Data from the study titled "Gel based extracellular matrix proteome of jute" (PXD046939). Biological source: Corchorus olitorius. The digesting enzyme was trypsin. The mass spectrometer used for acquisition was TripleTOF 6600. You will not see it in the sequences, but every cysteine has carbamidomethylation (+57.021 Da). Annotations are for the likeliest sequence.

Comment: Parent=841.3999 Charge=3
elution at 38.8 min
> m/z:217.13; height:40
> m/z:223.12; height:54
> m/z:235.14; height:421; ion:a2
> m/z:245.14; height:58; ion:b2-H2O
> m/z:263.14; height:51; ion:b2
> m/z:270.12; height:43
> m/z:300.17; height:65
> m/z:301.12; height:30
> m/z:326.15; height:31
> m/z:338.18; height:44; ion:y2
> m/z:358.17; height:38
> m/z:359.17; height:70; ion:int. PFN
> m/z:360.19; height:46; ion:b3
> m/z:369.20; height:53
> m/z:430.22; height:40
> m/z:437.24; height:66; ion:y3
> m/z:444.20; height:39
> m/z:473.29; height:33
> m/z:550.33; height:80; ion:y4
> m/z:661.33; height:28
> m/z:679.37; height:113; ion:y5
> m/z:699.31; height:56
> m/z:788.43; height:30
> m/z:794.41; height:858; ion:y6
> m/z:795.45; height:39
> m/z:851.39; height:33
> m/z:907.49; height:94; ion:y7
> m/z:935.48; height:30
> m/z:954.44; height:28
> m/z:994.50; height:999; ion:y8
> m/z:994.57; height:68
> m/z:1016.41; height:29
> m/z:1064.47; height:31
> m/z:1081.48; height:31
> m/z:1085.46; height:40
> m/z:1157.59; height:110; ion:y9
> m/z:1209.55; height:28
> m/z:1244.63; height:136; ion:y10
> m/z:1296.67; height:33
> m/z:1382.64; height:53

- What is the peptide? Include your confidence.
  YVPFNAGPDSTESYSLDEIVYR - 0.99

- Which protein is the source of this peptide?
  threonine synthase (COLO4_18149, A0A1R3JA51), residues 90 to 111.